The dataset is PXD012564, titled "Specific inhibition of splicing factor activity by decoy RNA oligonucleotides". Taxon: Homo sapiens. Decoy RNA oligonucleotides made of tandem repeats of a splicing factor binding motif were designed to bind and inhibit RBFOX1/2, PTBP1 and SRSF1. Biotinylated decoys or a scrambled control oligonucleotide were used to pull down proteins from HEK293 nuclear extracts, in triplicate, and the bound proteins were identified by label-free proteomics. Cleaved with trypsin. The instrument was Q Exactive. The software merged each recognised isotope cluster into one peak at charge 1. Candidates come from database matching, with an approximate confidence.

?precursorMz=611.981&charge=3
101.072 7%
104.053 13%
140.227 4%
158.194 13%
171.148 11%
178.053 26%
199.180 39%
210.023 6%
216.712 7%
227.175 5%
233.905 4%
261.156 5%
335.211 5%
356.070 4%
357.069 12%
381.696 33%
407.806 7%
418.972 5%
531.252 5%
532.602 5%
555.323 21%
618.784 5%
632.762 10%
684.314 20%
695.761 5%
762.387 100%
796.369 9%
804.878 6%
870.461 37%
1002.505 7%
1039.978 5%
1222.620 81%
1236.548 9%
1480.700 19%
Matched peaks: 762.387 (y7); 381.696 (y7^2+); 555.323 (b5); 870.461 (b8); 531.252 (y10-H2O^2+); 104.053 (Imm-M)
Peptide candidates:
  RADVILSDMAPNATGFR, 60%
Precursor neutral mass: 1832.921 Da